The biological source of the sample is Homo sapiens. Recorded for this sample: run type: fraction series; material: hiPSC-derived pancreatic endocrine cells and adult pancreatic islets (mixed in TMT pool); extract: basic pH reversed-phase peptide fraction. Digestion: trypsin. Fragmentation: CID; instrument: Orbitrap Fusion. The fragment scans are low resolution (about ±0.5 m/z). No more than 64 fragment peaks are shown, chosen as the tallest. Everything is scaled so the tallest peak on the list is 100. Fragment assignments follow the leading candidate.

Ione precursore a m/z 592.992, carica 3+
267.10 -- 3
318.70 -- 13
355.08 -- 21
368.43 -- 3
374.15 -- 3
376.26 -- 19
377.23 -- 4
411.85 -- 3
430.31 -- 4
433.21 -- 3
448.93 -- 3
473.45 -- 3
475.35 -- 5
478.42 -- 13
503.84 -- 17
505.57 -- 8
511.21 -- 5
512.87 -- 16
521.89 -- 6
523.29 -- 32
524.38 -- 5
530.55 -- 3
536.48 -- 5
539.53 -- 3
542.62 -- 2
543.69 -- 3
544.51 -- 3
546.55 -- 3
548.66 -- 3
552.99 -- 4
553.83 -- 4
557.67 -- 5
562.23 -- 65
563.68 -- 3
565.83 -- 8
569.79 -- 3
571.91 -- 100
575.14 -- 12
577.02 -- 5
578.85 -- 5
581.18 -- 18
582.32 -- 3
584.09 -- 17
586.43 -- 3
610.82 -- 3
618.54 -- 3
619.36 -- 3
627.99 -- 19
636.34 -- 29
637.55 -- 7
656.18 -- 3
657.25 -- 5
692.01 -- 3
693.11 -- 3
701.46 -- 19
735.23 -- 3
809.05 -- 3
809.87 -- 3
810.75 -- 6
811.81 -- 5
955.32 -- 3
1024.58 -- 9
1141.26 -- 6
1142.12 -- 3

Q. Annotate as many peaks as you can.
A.
y1 +K[TMT6plex] 376.26
y2 +M[Oxidation] 523.29
y3 +L 636.34
y3++ 318.70
y5++ +SV 411.85
y8++ +TNT 569.79
b6 955.32
b6++ 478.42
b9++ +SVL 627.99
b7-H2O 1024.58
b7-H2O++ 512.87
b8-H2O++ 562.23

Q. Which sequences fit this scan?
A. [TMT6plex]-FFDTNTSVLM[Oxidation]K[TMT6plex] (confidence 99%)

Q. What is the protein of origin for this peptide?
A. Cytoskeleton-associated protein 5 (CKAP5, Q14008), residues 1253 to 1263.